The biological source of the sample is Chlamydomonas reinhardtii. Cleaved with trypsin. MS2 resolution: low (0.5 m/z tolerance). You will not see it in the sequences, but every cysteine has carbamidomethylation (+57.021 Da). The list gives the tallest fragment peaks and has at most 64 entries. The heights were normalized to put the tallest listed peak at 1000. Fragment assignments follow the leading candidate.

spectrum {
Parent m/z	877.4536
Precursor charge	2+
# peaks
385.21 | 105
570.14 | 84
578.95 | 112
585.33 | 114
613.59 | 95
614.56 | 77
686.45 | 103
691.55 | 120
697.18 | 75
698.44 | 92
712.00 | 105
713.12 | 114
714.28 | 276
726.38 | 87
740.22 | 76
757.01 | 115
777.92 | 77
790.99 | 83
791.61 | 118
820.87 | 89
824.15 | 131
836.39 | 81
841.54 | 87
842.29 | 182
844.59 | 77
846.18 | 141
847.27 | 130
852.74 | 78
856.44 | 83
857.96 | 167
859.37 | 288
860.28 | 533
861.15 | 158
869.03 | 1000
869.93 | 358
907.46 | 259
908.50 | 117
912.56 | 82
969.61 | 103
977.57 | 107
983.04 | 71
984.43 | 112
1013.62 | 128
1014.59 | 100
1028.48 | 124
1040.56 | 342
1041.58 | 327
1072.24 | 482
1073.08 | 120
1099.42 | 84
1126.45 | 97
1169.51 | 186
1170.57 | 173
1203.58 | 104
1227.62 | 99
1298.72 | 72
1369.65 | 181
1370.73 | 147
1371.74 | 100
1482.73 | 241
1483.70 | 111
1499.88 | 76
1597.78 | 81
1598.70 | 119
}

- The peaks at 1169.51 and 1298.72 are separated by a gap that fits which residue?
  Gap: 129.21 | Match: glutamate (E) | Residue mass: 129.04

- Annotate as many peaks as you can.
  385.21: b3+, 578.95: b11++, 585.33: b5+ or y12++, 697.18: b6-NH3+, 714.28: b6+, 726.38: y8+, 842.29: b8+, 912.56: y9+, 969.61: y10+, 1028.48: b9+, 1040.56: y11+, 1099.42: b10+, 1169.51: y12+, 1170.57: y12+ isotope, 1227.62: b12+, 1298.72: y13+, 1369.65: y14+, 1370.73: y14+ isotope, 1482.73: b15+, 1483.70: b15+ isotope, 1597.78: y16+

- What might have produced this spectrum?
  RVEAEEAGWAGALAAPR
Assignment confidence: 0.99

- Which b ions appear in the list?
  b3, b6, b8, b9, b10, b11, b12 and b15.

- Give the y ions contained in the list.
  y8, y9, y10, y11, y12, y13, y14 and y16.